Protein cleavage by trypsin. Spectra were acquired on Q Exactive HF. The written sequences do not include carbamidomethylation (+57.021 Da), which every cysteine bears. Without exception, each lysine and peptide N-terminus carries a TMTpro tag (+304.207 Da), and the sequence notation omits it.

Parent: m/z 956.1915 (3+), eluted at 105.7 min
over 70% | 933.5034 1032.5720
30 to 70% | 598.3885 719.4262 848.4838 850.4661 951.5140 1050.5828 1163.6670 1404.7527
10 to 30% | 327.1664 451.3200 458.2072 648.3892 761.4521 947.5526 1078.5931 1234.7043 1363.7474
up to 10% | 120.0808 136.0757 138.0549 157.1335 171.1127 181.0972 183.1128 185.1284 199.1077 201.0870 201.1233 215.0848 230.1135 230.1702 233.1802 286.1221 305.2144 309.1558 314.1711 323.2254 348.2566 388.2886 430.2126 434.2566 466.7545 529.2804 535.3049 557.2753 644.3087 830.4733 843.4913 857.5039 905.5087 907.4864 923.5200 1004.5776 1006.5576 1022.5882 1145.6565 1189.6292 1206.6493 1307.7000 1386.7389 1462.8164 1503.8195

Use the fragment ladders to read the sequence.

The precursor is at m/z 956.1915, its charge is 3+, and its neutral mass is 2865.553 Da.

Start at 19.018 (water plus a proton) and follow the y series from the C-terminus:
y1 451.3200: +432.3022 = K(+304.21)
y2 598.3885: +147.0685 = F
y3 761.4521: +163.0636 = Y
y4 848.4838: +87.0317 = S
y5 947.5526: +99.0688 = V
y6 1078.5931: +131.0405 = M
y7 1206.6493: +128.0562 = Q
y8 1307.7000: +101.0507 = T
y9 1404.7527: +97.0527 = P
y10 1503.8195: +99.0668 = V
Spacing between the final y ion and MH+: 1362.74 = a gap, not read here

With a proton (1.007) as the starting point, the b ladder from the N-terminus reads:
b1 434.2566: +433.2493 = E with the terminal +304.21
b2 535.3049: +101.0483 = T
b3 648.3892: +113.0843 = L/I
b4 719.4262: +71.0370 = A
b5 850.4661: +131.0399 = M
b6 951.5140: +101.0479 = T
b7 1050.5828: +99.0688 = V
b8 1163.6670: +113.0842 = L/I
b9 1234.7043: +71.0373 = A
b10 1363.7474: +129.0431 = E
b11 1462.8164: +99.0690 = V

The spectrum matches ETLAMTVLAEVPTQMVSYFK, whose calculated mass is 2865.552 Da. These steps cannot tell L from I.

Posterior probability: 99%
Peak labels: 451.3200: y1 | 598.3885: y2 | 761.4521: y3 | 848.4838: y4 | 947.5526: y5 | 1078.5931: y6 | 1206.6493: y7 | 1307.7000: y8 | 1404.7527: y9 | 1503.8195: y10 | 434.2566: b1 | 535.3049: b2 | 648.3892: b3 | 719.4262: b4 | 850.4661: b5 | 951.5140: b6 | 1050.5828: b7 | 1163.6670: b8 | 1234.7043: b9 | 1363.7474: b10 | 1462.8164: b11 | 830.4733: y4-H2O | 1189.6292: y7-NH3 | 1386.7389: y9-H2O | 933.5034: b6-H2O | 1032.5720: b7-H2O | 1145.6565: b8-H2O | 923.5200: a6 | 1022.5882: a7 | 157.1335: int. LA-CO | 171.1127: int. PT-CO | 181.0972: int. PT-H2O | 183.1128: int. TV-H2O | 185.1284: int. LA | 199.1077: int. PT | 201.0870: int. AE | 201.1233: int. TV | 230.1135: int. TQ | 309.1558: int. PTQ-H2O | 314.1711: int. LAE | 327.1664: int. PTQ | 458.2072: int. PTQM | 557.2753: int. PTQMV | 644.3087: int. PTQMVS | 120.0808: imm(F) | 136.0757: imm(Y) | 305.2144: intact tag